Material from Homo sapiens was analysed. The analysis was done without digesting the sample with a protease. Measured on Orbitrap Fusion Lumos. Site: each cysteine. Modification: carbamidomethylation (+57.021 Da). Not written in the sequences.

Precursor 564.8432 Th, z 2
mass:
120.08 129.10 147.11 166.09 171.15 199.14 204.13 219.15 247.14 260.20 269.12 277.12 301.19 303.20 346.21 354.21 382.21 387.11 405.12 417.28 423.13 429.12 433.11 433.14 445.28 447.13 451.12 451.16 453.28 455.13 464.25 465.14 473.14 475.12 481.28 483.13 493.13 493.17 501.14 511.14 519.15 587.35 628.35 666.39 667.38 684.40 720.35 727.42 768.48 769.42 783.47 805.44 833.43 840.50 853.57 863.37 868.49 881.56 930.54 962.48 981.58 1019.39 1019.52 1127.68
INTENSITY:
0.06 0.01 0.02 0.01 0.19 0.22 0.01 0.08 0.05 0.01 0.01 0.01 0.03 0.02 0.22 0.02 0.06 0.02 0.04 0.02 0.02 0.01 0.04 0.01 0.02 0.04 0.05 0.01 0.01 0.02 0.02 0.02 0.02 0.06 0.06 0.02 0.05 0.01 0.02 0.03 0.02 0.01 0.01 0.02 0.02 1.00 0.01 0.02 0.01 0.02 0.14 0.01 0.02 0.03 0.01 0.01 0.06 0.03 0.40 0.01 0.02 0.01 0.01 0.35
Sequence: VVFVPGNIVGK (0.99)
Modified residues: none | Molecular formula: C54H89N13O13 | Precursor mass error: +1.4 ppm | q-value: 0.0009 | Protein match: Transmembrane 6 superfamily member 1 (TM6SF1, Q9BZW5) | Location: 152-162 | Measured neutral mass: 1127.672 Da
Peak identities: immonium F 120.08 | y1-H2O 129.10 | y1 147.11 | a2 171.15 | b2 199.14 | y2 204.13 | internal VF-CO 219.15 | internal VF 247.14 | internal PGN 269.12 | y3 303.20 | b3 346.21 | internal PGNI 382.21 | a4 417.28 | b4 445.28 | internal PGNIV 481.28 | y6 587.35 | y7-NH3 667.38 | y7 684.40 | y8 783.47 | y9 930.54